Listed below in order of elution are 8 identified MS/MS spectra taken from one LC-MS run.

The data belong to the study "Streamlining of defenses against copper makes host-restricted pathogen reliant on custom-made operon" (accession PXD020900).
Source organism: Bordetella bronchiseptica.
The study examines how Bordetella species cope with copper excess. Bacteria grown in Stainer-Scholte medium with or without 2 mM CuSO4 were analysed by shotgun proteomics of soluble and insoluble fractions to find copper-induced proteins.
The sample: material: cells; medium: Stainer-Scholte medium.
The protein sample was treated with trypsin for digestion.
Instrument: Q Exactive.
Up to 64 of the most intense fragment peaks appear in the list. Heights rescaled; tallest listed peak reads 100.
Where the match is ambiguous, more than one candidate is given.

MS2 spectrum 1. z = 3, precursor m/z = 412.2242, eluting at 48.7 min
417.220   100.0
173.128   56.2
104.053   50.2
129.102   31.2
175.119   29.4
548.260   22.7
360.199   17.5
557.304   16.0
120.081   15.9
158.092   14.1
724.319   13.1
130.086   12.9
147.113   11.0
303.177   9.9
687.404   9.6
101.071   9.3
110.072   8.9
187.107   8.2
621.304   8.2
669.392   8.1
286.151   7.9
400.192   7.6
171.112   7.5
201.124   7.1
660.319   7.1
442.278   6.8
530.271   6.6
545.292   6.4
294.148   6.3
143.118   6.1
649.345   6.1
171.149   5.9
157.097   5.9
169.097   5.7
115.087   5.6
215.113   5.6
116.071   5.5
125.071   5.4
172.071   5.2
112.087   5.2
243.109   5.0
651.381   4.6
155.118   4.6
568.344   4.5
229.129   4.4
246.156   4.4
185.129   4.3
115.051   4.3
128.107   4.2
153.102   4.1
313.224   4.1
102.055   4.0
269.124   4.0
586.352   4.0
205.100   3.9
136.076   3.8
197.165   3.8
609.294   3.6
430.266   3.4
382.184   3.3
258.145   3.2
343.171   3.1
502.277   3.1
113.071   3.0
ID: KLAVSSTMGGGAR [very high]
PTMs: none
Elemental formula: C50H91N17O17S
Calculated mass: 1233.6500 Da
Matched intensity: 53%
Source protein: Large ribosomal subunit protein uL1 (rplA, Q7WRE2)
Location: 211-223
Residues whose order the peaks leave open: K1-A3, V4-S6
Fragment matches: 104.053 = immonium M, 112.087 = immonium R-NH3, 115.051 = internal-GG, 143.118 = internal-AV-CO, 158.092 = y1-NH3, 169.097 = internal-VS-H2O, 171.112 = internal-AV, 172.071 = internal-GGG, 175.119 = y1, 185.129 = internal-LA, 187.107 = internal-VS, 229.129 = y2-NH3, 243.109 = internal-GGGA, 246.156 = y2, 258.145 = internal-AVS, 286.151 = y3-NH3, 303.177 = y3, 313.224 = b3, 343.171 = y4-NH3, 360.199 = y4, 400.192 = y5-NH3, 417.220 = y5, 548.260 = y6, 568.344 = b6-H2O, 586.352 = b6, 669.392 = b7-H2O, 687.404 = b7

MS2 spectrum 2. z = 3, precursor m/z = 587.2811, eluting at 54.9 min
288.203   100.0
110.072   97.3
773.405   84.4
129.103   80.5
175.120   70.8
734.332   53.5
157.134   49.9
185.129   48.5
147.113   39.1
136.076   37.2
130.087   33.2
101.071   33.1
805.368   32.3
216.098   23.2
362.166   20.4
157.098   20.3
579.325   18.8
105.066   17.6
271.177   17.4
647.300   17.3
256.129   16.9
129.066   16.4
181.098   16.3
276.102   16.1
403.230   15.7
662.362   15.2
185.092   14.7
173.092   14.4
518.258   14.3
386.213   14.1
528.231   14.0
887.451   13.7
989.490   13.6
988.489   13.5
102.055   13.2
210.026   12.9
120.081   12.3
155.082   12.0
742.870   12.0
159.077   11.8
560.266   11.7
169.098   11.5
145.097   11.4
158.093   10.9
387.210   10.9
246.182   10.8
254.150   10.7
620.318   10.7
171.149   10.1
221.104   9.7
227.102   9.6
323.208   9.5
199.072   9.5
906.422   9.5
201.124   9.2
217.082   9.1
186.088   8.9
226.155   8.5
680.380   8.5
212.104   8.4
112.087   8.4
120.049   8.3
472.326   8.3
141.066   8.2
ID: GAM(ox)PPKGGAATASEDDIR [very high]
PTMs: oxidation on M3
Elemental formula: C71H118N22O28S
Calculated mass: 1758.8207 Da
Matched intensity: 33%
Source protein: Cytochrome C (L490_4407, A0ABR4RQ48)
Location: 273-290
Residues whose order the peaks leave open: G1-A2, P4-A10
Fragment matches: 101.071 = a2, 102.055 = immonium E, 112.087 = immonium R-NH3, 129.066 = b2, 158.093 = y1-NH3, 175.120 = y1, 186.088 = internal-GGA, 212.104 = b3-CH4SO, 271.177 = y2-NH3, 276.102 = b3, 288.203 = y2, 323.208 = internal-PPK, 403.230 = y3, 518.258 = y4, 647.300 = y5, 734.332 = y6, 742.870 = y15^2+, 805.368 = y7, 906.422 = y8

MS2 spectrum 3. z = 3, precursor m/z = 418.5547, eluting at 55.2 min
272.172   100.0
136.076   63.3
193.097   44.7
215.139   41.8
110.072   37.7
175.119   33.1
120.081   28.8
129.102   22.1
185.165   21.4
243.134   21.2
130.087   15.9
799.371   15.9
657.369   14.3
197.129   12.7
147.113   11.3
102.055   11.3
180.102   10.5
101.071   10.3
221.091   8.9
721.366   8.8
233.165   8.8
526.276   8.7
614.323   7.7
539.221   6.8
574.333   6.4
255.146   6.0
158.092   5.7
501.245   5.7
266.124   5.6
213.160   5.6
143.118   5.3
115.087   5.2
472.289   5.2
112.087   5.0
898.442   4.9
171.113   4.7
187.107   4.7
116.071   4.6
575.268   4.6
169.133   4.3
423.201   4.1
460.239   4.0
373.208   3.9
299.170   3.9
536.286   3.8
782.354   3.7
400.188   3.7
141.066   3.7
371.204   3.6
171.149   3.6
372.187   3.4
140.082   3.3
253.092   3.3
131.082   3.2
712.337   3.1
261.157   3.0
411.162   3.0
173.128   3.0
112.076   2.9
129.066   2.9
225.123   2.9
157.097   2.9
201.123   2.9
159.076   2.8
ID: IELVSADHQNK [very high]
PTMs: none
Elemental formula: C53H88N16O19
Calculated mass: 1252.6412 Da
Matched intensity: 31%
Source protein: Receptor family ligand-binding protein (L490_3567, A0ABR4RJ93)
Location: 72-82
Residues whose order the peaks leave open: I1-E2, A6-D7, H8-Q9
Fragment matches: 101.071 = immonium Q, 102.055 = immonium E, 110.072 = immonium H, 129.102 = y1-H2O, 130.087 = y1-NH3, 131.082 = y2^2+, 147.113 = y1, 215.139 = a2, 225.123 = b2-H2O, 243.134 = b2, 261.157 = y2, 371.204 = y3-H2O, 372.187 = y3-NH3, 400.188 = y7^2+, 411.162 = internal-SADH, 526.276 = y4, 712.337 = y6, 799.371 = y7, 898.442 = y8

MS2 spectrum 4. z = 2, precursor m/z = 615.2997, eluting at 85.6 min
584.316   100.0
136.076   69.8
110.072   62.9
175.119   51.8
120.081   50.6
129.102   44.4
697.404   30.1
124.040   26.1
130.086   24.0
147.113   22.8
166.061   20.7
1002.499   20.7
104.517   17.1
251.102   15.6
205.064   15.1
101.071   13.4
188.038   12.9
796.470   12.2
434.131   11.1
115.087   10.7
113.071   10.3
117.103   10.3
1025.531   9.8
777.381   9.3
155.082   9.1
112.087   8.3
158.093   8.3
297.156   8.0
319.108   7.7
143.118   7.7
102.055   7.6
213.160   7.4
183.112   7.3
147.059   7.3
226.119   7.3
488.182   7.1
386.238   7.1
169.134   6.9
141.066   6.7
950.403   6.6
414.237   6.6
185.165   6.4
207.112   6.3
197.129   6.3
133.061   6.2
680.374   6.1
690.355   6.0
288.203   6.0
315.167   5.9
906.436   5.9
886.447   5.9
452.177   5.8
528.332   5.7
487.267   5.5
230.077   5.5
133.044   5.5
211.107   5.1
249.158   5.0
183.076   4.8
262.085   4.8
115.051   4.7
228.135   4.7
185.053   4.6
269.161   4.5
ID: GM(ox)NDVLPGPSAR [very high]
PTMs: oxidation on M2
Elemental formula: C50H84N16O18S
Calculated mass: 1228.5870 Da
Matched intensity: 29%
Source protein: Histidine--tRNA ligase (hisS, Q7WHN1)
Location: 13-24
Residues whose order the peaks leave open: G1-M2, G8-A11
Fragment matches: 112.087 = immonium R-NH3, 141.066 = b2-CH4SO, 158.093 = y1-NH3, 175.119 = y1, 205.064 = b2, 319.108 = b3, 434.131 = b4, 487.267 = y5, 584.316 = y6, 680.374 = y7-NH3, 697.404 = y7, 796.470 = y8, 1025.531 = y10

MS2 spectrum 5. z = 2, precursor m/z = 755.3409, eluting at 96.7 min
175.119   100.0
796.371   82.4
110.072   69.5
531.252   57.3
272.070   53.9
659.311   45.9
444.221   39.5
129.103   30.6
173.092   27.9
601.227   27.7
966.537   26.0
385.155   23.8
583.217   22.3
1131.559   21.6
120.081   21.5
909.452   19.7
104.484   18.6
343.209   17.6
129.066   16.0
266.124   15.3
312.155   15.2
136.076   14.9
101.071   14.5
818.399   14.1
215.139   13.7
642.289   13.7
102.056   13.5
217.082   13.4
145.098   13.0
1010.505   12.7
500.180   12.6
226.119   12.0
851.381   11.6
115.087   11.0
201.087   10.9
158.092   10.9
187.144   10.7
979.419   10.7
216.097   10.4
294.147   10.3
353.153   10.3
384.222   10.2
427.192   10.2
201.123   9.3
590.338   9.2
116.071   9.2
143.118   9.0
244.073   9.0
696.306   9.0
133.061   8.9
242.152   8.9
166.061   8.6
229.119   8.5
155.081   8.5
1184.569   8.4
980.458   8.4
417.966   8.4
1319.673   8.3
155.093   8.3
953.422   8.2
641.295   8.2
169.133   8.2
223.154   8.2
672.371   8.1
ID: (pyro)-QC(cam)LDTIHQSPGDR [very high]
PTMs: cyclisation to pyroglutamate on the N-terminus and carbamidomethylation on C2
Elemental formula: C61H96N20O23S
Calculated mass: 1508.6678 Da
Matched intensity: 61%
Source protein: Thymidylate synthase (thyA, Q7WP13)
Location: 160-172
Residues whose order the peaks leave open: Q1-C2, P10-D12
Fragment matches: 101.071 = immonium Q, 110.072 = immonium H, 155.081 = internal-PG, 158.092 = y1-NH3, 175.119 = y1, 187.144 = internal-TI-CO, 201.123 = internal-LD-CO, 215.139 = internal-TI, 216.097 = internal-QS, 217.082 = internal-DT, 229.119 = internal-LD, 244.073 = a2, 266.124 = internal-HQ, 272.070 = b2, 385.155 = b3, 427.192 = y4-NH3, 444.221 = y4, 500.180 = b4, 531.252 = y5, 583.217 = b5-H2O, 601.227 = b5, 641.295 = y6-H2O, 642.289 = y6-NH3, 659.311 = y6, 696.306 = b6-H2O, 796.371 = y7, 909.452 = y8, 1010.505 = y9

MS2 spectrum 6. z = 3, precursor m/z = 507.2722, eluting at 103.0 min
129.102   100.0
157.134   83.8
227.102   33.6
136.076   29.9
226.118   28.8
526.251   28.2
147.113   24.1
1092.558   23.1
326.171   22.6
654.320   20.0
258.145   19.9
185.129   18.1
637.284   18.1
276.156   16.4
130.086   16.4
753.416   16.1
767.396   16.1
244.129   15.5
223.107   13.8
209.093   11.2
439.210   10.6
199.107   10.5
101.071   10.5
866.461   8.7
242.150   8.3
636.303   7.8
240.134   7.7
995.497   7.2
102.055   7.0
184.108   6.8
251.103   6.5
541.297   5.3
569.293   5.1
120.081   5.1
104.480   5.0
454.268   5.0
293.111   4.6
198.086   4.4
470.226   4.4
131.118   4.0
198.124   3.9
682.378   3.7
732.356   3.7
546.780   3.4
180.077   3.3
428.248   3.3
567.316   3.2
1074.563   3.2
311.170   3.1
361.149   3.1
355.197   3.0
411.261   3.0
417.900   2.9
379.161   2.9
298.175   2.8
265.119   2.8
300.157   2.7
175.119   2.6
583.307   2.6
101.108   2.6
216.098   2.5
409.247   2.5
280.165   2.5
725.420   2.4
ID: ALDKPEVLQSYEK [very high]
PTMs: none
Elemental formula: C68H110N16O23
Calculated mass: 1518.7930 Da
Matched intensity: 86%
Source protein: Tripartite tricarboxylate transporter family receptor (L490_1500, A0ABR4R8Y7)
Location: 282-294
Residues whose order the peaks leave open: A1-L2
Fragment matches: 101.071 = immonium Q, 101.108 = immonium K, 102.055 = immonium E, 129.102 = y1-H2O, 130.086 = y1-NH3, 136.076 = immonium Y, 147.113 = y1, 157.134 = a2, 185.129 = b2, 198.086 = internal-QS-H2O, 199.107 = internal-PE-CO, 209.093 = internal-PE-H2O, 216.098 = internal-QS, 223.107 = internal-SY-CO, 227.102 = internal-PE, 242.150 = internal-LQ, 244.129 = internal-DK, 251.103 = internal-SY, 258.145 = y2-H2O, 265.119 = internal-YE-CO, 276.156 = y2, 293.111 = internal-YE, 300.157 = b3, 326.171 = internal-PEV, 355.197 = internal-KPE, 361.149 = internal-QSY-H2O, 379.161 = internal-QSY, 428.248 = b4, 454.268 = internal-LDKP, 470.226 = internal-DKPE, 526.251 = y4, 541.297 = b10^2+, 546.780 = y9^2+, 567.316 = internal-PEVLQ, 636.303 = y5-H2O, 637.284 = y5-NH3, 654.320 = y5, 725.420 = a7, 753.416 = b7, 767.396 = y6, 866.461 = y7, 995.497 = y8, 1074.563 = y9-H2O, 1092.558 = y9

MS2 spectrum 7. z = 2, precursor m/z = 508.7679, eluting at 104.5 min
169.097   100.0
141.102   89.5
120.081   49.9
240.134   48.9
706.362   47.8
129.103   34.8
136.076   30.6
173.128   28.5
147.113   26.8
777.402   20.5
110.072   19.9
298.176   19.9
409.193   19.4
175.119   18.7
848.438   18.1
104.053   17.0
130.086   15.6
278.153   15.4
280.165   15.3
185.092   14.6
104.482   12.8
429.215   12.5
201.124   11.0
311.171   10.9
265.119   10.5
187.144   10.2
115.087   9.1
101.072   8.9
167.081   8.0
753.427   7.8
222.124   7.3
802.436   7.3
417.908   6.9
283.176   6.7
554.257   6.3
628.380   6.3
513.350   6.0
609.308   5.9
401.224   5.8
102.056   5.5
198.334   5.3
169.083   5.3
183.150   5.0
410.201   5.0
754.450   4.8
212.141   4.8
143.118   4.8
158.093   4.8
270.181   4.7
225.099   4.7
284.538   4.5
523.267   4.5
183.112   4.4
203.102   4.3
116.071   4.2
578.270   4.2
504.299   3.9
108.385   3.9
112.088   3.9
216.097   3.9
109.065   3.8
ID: APAAPSIMMK [very high]
PTMs: none
Elemental formula: C44H77N11O12S2
Calculated mass: 1015.5195 Da
Matched intensity: 66%
Source protein: Small ribosomal subunit protein bS6 (rpsF, Q7WL35)
Location: 95-104
Residues whose order the peaks leave open: A1-P2, S6-I7
Fragment matches: 104.053 = immonium M, 129.103 = y1-H2O, 130.086 = y1-NH3, 141.102 = a2, 147.113 = y1, 167.081 = internal-PS-H2O, 169.097 = b2, 173.128 = internal-SI-CO, 183.112 = internal-SI-H2O, 185.092 = internal-PS, 201.124 = internal-SI, 212.141 = a3, 222.124 = b3-H2O, 240.134 = b3, 278.153 = y2, 280.165 = internal-PSI-H2O, 283.176 = a4, 298.176 = internal-PSI, 311.171 = b4, 409.193 = y3, 429.215 = internal-PSIM, 609.308 = y5, 706.362 = y6, 777.402 = y7, 848.438 = y8

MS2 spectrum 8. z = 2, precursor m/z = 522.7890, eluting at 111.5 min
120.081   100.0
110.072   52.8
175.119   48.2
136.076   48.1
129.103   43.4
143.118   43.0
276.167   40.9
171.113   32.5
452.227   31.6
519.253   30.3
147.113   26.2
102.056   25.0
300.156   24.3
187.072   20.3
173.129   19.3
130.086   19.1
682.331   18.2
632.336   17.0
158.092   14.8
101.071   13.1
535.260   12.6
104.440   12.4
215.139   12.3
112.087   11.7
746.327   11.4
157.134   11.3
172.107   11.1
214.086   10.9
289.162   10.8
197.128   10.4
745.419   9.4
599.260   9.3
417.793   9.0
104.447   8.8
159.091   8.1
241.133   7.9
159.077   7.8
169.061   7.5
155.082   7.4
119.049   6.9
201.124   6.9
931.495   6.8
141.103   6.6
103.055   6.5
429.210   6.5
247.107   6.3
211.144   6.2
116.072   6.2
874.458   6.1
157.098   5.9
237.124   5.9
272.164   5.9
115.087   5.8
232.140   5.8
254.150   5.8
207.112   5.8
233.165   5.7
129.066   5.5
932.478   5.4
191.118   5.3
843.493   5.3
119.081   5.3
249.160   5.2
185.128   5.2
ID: LGELLGADTR [very high]
PTMs: none
Elemental formula: C44H77N13O16
Calculated mass: 1043.5611 Da
Matched intensity: 31%
Source protein: asparagine synthase (glutamine-hydrolyzing) (asnB_1, A0ABR4RMB0)
Location: 435-444
Residues whose order the peaks leave open: G6-D8
Fragment matches: 102.056 = immonium E, 112.087 = immonium R-NH3, 143.118 = a2, 158.092 = y1-NH3, 171.113 = b2, 175.119 = y1, 272.164 = a3, 276.167 = y2, 300.156 = b3, 519.253 = y5, 632.336 = y6, 745.419 = y7, 874.458 = y8, 931.495 = y9
Likely co-fragmented peptide: EGIFM(ox)YGGR, charge 2, m/z 523.24; its peaks: 187.072 = b2, 232.140 = y2, 289.162 = y3, 452.227 = y4, 599.260 = y5, 746.327 = y6